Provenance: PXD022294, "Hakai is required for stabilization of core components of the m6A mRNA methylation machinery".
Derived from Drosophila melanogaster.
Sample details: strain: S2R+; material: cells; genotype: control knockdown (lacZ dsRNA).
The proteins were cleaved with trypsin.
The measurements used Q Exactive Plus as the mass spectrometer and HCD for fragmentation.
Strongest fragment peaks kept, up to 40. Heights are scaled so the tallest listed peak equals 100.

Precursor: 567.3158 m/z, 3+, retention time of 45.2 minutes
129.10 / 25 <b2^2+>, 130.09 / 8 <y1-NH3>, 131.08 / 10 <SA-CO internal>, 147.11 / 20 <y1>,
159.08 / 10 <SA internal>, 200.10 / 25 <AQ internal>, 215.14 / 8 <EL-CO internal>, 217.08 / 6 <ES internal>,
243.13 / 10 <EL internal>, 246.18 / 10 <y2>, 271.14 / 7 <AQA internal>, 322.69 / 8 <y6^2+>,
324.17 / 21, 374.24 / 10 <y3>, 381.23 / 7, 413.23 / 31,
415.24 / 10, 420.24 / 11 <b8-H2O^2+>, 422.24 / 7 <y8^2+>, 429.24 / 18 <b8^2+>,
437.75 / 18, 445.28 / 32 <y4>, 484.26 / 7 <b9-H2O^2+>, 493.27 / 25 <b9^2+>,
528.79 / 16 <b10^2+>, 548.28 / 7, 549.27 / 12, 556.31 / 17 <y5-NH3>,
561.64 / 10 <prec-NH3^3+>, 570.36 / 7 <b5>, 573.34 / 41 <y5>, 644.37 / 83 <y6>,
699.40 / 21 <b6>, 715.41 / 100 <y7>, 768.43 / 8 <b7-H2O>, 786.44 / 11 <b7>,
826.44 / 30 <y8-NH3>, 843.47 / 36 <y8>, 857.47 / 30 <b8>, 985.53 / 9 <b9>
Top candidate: KKAELESAQAAQAQVK
Estimated confidence: 99%
Mods: none | Elemental formula: C72H126N22O25 | Error: -0.5 ppm | Share of listed intensity explained: 86% | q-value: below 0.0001 | Protein: N(Alpha)-acetyltransferase 15/16, isoform A (Naa15-16, Q9VWI2) | Position in protein: 607-622 | Species: Drosophila melanogaster | Precursor neutral mass: 1698.926 Da | Order not shown by the fragments: A3-L5